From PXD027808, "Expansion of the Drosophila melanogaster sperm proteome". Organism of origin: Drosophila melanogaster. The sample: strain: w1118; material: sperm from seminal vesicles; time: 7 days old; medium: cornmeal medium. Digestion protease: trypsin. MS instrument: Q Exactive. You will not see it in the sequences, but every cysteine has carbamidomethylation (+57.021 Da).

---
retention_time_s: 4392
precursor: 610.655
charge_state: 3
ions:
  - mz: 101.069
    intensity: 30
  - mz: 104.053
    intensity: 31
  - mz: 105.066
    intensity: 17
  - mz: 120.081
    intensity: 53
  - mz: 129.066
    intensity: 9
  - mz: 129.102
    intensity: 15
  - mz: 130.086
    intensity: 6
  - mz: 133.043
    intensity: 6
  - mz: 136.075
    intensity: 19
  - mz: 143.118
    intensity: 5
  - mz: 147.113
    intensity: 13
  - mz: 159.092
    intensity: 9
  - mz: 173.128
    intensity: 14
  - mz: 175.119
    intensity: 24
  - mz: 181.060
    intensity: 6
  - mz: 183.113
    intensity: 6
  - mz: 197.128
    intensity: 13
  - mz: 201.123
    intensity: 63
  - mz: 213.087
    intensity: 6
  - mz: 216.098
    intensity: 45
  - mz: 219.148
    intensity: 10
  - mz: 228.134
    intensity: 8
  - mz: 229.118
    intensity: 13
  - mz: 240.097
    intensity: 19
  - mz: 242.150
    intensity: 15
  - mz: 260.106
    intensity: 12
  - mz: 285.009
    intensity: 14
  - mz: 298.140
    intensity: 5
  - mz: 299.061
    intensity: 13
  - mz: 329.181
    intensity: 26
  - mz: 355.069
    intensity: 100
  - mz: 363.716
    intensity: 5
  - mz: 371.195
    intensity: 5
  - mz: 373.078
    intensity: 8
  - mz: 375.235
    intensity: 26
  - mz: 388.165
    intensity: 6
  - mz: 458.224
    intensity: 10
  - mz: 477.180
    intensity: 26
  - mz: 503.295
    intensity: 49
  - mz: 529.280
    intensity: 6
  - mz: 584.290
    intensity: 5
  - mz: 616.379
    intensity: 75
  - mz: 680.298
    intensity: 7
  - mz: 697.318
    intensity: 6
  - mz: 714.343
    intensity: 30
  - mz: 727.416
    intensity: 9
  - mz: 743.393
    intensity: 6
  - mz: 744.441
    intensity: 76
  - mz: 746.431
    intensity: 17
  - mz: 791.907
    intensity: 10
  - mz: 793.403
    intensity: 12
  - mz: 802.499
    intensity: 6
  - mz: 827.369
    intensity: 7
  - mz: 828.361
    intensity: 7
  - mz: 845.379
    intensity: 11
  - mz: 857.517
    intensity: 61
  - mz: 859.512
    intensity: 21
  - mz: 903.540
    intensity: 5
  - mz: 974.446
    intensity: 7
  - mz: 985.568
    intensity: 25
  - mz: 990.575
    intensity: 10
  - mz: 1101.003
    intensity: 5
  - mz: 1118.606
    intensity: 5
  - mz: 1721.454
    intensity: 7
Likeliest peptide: SQLEQQMQLQLQSLR 99%
Modifications: none | Elemental formula: C76H132N24O26S | Bond coverage: 11 of 14 | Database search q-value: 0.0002
Fragment ions: 744.441 (y6); 616.379 (y5); 201.123 (int(SL)); 857.517 (y7); 503.295 (y4); 216.098 (b2); 104.053 (Imm-M); 101.069 (Imm-Q); 714.343 (b6); 329.181 (b3); 375.235 (y3); 985.568 (y8); 175.119 (y1); 242.150 (int(QL)); 173.128 (int(SL-28)); 260.106 (int(QM)); 845.379 (b7); 458.224 (b4); 727.416 (y6-17); 827.369 (b7-18); 828.361 (b7-17); 388.165 (int(QQM)); 697.318 (b6-17); 183.113 (int(SL-18)); 371.195 (int(QLE)); 363.716 (y6-18^2+)